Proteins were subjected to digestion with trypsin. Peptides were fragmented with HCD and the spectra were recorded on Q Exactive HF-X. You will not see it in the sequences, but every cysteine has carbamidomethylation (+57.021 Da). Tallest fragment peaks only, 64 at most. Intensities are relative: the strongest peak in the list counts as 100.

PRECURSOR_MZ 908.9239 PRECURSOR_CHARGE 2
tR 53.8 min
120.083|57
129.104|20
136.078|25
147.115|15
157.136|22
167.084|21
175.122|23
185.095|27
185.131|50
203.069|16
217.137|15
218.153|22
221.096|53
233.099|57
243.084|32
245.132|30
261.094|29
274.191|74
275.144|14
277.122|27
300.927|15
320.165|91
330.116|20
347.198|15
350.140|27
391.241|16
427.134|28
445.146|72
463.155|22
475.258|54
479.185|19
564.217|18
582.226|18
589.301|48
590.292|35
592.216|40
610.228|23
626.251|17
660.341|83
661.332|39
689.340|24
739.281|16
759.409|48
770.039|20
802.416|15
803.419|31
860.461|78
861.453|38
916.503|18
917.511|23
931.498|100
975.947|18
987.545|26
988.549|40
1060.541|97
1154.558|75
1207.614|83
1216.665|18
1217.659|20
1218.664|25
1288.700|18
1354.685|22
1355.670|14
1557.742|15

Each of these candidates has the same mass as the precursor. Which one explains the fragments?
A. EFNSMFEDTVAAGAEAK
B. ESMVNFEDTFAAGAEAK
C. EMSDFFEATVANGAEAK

Best fit: C
Matched b and y ions stand at 5 for A, 4 for B and 15 for C.

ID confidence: secure
Matched peaks: y1 147.115 | y2 218.153 | y3 347.198 | y5 475.258 | y6 589.301 | y7 660.341 | y8 759.409 | y9 860.461 | y10 931.498 | y11 1060.541 | y12 1207.614 | y13 1354.685 | b2 261.094 | b4 463.155 | b5 610.228 | y1-H2O 129.104 | b2-H2O 243.084 | b3-H2O 330.116 | b4-H2O 445.146 | b5-H2O 592.216 | b6-H2O 739.281 | a2 233.099 | internal SD 203.069 | internal FE 277.122 | internal SDF 350.140 | immonium F 120.083